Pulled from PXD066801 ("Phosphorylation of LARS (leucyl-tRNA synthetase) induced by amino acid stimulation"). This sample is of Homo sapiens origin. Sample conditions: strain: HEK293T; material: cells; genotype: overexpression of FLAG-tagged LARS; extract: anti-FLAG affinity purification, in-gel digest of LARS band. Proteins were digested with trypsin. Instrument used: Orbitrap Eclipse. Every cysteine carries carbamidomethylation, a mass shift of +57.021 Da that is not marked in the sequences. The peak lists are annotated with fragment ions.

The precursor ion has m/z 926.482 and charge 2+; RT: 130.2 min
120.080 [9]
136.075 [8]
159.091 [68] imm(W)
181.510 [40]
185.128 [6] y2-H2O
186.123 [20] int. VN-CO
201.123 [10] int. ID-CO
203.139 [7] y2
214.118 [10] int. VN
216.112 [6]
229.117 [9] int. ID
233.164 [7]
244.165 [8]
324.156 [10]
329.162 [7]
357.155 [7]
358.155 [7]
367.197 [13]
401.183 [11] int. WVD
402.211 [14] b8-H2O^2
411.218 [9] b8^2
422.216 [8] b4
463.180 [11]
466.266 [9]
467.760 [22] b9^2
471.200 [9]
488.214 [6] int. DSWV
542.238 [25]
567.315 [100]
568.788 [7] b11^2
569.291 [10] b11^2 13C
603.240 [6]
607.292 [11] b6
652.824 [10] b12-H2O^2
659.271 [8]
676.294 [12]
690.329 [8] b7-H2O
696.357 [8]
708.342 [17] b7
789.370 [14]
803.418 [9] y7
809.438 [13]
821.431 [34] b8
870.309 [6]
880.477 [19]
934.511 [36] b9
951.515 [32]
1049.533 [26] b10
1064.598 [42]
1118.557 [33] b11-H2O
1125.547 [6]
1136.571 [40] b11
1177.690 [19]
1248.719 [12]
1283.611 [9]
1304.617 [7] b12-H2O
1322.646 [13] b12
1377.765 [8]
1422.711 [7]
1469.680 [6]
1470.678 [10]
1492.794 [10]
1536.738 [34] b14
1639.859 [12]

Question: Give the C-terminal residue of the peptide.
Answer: Residue: leucine or isoleucine (L/I).

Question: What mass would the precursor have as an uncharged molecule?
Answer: By the relation M = (m/z − 1.00728) × 2, M is 1850.949 Da.

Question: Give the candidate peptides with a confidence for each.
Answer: HNAVNATLIDSWVDIAI
Certainty: confident

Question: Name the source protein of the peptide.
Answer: Aminoacyl tRNA synthase complex-interacting multifunctional protein 2 (AIMP2, Q13155), residues 225 to 241.